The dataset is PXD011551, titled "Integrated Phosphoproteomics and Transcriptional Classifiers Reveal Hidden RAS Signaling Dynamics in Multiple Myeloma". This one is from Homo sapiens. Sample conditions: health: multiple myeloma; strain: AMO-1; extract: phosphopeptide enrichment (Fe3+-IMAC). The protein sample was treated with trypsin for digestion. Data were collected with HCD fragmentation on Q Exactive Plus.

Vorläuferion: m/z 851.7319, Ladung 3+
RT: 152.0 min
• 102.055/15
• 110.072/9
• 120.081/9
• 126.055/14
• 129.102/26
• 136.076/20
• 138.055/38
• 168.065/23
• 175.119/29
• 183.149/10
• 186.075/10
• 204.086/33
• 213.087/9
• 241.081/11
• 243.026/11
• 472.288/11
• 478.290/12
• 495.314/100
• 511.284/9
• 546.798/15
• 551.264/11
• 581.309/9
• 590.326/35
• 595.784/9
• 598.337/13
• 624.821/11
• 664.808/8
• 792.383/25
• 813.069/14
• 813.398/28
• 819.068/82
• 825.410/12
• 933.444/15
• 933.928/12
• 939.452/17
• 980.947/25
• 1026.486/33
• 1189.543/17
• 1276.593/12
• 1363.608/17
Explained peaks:
F immonium	120.081
Y immonium	136.076
y1	175.119
b4-H3PO4	495.314
b10-H3PO4++	511.284
b11-H3PO4++	546.798
b10-H2O++	551.264
y5	590.326
b11++	595.784
y7	792.383
parent-H3PO4+++	819.068
b18-H3PO4++	933.444
y8	939.452
y19++	980.947
y9	1026.486
y10	1189.543
y12	1363.608
Peptide call: RRLS(ph)PPSSSAASSYSFSDLNSTR
Certainty: 85%
Could also be: none close
Modified residues: phosphorylation on S4; Molecular formula: C103H166N33O41P; Theoretical neutral mass: 2552.1657 Da; Mass error: +3.2 ppm; Explained intensity: 57%; Cleavages seen: 8 of 22; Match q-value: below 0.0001; Protein match: Emerin (EMD, P50402); Protein positions: 46-68; Species: Homo sapiens; Neutral mass: 2552.174 Da; Residues whose order the peaks leave open: R1-S4, P5-A11, S17-D18, L19-T22